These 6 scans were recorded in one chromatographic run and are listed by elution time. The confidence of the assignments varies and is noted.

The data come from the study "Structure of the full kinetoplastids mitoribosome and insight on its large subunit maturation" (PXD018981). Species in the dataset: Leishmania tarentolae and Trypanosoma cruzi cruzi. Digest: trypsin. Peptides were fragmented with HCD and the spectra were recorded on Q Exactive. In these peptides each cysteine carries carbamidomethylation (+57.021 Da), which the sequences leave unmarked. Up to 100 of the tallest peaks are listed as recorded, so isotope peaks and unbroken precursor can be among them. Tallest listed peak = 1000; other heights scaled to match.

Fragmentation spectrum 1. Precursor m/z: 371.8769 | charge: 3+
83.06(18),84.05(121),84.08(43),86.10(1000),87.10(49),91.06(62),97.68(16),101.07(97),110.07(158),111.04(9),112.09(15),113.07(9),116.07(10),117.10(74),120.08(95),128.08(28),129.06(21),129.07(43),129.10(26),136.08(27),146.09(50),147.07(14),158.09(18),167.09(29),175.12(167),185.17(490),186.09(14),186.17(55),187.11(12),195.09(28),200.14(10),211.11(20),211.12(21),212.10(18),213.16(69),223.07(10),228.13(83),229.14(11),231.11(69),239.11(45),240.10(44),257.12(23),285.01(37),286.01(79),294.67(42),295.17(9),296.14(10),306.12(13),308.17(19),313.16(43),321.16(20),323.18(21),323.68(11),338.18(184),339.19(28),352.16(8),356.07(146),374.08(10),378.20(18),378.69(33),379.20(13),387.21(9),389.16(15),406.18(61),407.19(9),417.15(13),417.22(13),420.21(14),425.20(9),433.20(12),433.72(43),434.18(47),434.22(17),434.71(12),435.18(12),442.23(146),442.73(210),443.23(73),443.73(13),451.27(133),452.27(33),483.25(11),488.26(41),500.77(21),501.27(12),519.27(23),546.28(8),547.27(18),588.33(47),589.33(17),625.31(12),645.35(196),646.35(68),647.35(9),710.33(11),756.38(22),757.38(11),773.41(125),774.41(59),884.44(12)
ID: LVQQGHIYR (confidence 0.99)
Chemical formula: C50H80N16O13
Identified fragments:
84.05,imm(Q-NH3)
86.10,imm(L/I)
87.10,imm(L/I) isotope
101.07,imm(Q)
110.07,imm(H)
112.09,imm(R-NH3)
136.08,imm(Y)
158.09,y(1)-NH3
167.09,internal GH-CO
175.12,y(1)
185.17,a(2)
186.17,a(2) isotope
195.09,internal GH
200.14,internal VQ-CO
213.16,b(2)
228.13,internal VQ
229.14,internal VQ isotope
257.12,internal QQ
294.67,y(4)²⁺
295.17,y(4)²⁺ isotope
308.17,internal GHI
321.16,y(2)-NH3
323.18,y(5)²⁺
323.68,y(5)²⁺ isotope
338.18,y(2)
339.19,y(2) isotope
378.69,y(6)-NH3²⁺
379.20,y(6)-NH3²⁺ isotope
387.21,y(6)²⁺
442.73,y(7)-NH3²⁺
443.23,y(7)-NH3²⁺ isotope
443.73,y(7)-NH3²⁺ 2nd isotope
451.27,y(3)
452.27,y(3) isotope
500.77,y(8)²⁺
501.27,y(8)²⁺ isotope
588.33,y(4)
589.33,y(4) isotope
645.35,y(5)
646.35,y(5) isotope
647.35,y(5) 2nd isotope
756.38,y(6)-NH3
757.38,y(6)-NH3 isotope
773.41,y(6)
774.41,y(6) isotope
884.44,y(7)-NH3

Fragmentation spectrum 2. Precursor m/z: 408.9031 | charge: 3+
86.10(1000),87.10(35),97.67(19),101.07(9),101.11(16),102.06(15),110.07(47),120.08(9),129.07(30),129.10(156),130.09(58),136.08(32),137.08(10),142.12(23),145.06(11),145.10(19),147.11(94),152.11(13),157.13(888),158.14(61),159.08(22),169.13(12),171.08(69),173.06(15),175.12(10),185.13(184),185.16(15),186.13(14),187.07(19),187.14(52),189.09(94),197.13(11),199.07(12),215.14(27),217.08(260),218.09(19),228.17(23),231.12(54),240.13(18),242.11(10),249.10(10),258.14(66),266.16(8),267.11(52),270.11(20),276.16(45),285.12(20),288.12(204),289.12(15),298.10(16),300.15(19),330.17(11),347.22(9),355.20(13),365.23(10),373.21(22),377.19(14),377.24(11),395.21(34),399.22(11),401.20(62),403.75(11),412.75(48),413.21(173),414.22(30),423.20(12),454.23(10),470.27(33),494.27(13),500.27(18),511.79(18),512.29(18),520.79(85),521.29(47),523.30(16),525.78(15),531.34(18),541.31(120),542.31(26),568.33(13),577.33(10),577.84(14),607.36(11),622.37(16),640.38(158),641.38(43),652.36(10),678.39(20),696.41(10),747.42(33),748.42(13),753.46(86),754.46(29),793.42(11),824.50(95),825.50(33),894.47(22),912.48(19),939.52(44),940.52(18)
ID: ALTDALVKHEK (confidence 0.99)
Chemical formula: C54H93N15O17
Identified fragments:
86.10,imm(L/I)
87.10,imm(L/I) isotope
101.11,imm(K)
102.06,imm(E)
110.07,imm(H)
129.10,y(1)-H2O
130.09,y(1)-NH3
147.11,y(1)
157.13,a(2)
158.14,a(2) isotope
159.08,internal DA-CO
185.13,b(2)
186.13,b(2) isotope
187.07,internal DA
187.14,internal LT-CO
189.09,internal TD-CO
197.13,internal LT-H2O
199.07,internal TD-H2O
215.14,internal LT
217.08,internal TD
218.09,internal TD isotope
228.17,internal VK
249.10,internal HE-H2O
258.14,y(2)-H2O
266.16,internal KH
267.11,internal HE
270.11,internal TDA-H2O
276.16,y(2)
288.12,internal TDA
289.12,internal TDA isotope
300.15,internal DAL
330.17,internal LTD
365.23,internal VKH
373.21,a(4)
377.24,y(6)²⁺
395.21,y(3)-H2O
399.22,internal DALV
401.20,b(4)
403.75,y(7)-H2O²⁺
412.75,y(7)²⁺
413.21,y(3)
414.22,y(3) isotope
454.23,b(5)-H2O
470.27,y(8)²⁺
494.27,internal VKHE
511.79,y(9)-H2O²⁺
512.29,y(9)-H2O²⁺ isotope
520.79,y(9)²⁺
521.29,y(9)²⁺ isotope
523.30,y(4)-H2O
541.31,y(4)
542.31,y(4) isotope
568.33,y(10)-H2O²⁺
577.33,y(10)²⁺
577.84,y(10)²⁺ isotope
622.37,y(5)-H2O
640.38,y(5)
641.38,y(5) isotope
753.46,y(6)
754.46,y(6) isotope
824.50,y(7)
825.50,y(7) isotope
939.52,y(8)
940.52,y(8) isotope

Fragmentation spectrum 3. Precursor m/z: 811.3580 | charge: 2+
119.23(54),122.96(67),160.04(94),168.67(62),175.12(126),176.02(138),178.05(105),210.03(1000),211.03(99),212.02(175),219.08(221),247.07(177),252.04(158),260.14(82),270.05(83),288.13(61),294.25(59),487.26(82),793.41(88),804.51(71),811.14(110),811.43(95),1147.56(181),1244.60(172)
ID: DMMPPYNNTAPQSR (confidence 0.90)
Chemical formula: C67H104N20O23S2
Identified fragments:
175.12,y(1)
219.08,a(2)
247.07,b(2)
487.26,y(4)
1147.56,y(10)
1244.60,y(11)

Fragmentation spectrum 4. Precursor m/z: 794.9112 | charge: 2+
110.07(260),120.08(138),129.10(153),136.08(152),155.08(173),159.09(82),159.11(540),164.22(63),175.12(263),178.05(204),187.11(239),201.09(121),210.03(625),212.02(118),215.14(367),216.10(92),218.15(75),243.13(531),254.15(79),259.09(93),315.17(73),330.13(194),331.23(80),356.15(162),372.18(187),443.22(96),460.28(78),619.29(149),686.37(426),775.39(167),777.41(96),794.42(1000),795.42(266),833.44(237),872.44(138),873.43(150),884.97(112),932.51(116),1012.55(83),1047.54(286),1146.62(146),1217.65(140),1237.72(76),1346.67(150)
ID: IEEAVDVFPEELAK (confidence 0.99)
Chemical formula: C72H113N15O25
Identified fragments:
120.08,imm(F)
129.10,y(1)-H2O
215.14,a(2)
218.15,y(2)
243.13,b(2)
330.13,internal EEA
331.23,y(3)
356.15,internal PEE
372.18,b(3)
443.22,b(4)
460.28,y(4)
686.37,y(6)
833.44,y(7)
932.51,y(8)
1047.54,y(9)
1146.62,y(10)
1217.65,y(11)
1346.67,y(12)

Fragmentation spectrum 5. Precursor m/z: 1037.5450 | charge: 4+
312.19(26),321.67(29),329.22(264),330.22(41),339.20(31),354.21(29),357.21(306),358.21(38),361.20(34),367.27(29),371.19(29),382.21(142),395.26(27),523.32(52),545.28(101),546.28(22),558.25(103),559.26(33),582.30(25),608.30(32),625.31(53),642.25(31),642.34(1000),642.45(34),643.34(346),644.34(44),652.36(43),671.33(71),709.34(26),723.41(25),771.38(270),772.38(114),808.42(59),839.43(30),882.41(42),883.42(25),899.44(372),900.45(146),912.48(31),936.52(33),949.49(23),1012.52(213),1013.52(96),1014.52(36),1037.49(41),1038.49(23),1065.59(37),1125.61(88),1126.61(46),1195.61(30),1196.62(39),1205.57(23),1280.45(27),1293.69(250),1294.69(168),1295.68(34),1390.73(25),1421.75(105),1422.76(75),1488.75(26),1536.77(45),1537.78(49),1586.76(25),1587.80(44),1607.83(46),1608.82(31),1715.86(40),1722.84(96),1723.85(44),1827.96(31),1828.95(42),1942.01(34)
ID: SVAVPLGNPETVKQMYEVQILKDADGAPALLQEPPSWR (confidence 0.90)
Chemical formula: C186H296N48O57S
Identified fragments:
321.67,y(5)²⁺
329.22,a(4)
330.22,a(4) isotope
339.20,b(4)-H2O
357.21,b(4)
358.21,b(4) isotope
361.20,y(2)
382.21,internal PLGN
395.26,internal PALL
523.32,internal PALLQ
545.28,y(4)
608.30,internal PLGNPE
625.31,y(5)-NH3
642.34,y(5)
643.34,y(5) isotope
644.34,y(5) 2nd isotope
771.38,y(6)
772.38,y(6) isotope
882.41,y(7)-NH3
883.42,y(7)-NH3 isotope
899.44,y(7)
900.45,y(7) isotope
1012.52,y(8)
1125.61,y(9)
1126.61,y(9) isotope
1293.69,y(11)
1294.69,y(11) isotope
1295.68,y(11) 2nd isotope
1421.75,y(13)
1422.76,y(13) isotope
1536.77,y(14)
1537.78,y(14) isotope
1722.84,y(16)
1723.85,y(16) isotope

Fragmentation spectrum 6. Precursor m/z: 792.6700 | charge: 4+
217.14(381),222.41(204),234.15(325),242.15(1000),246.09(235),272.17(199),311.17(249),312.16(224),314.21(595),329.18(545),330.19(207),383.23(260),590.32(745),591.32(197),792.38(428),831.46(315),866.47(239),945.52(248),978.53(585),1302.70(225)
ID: SLLQSLMNGTDSAIKAHVSHVFQLPSTASK (confidence 0.60)
Identified fragments:
234.15,y(2)
311.17,internal LQS-H2O
314.21,b(3)
329.18,internal LQS
330.19,internal LQS isotope
590.32,y(6)
591.32,y(6) isotope
831.46,y(8)
978.53,y(9)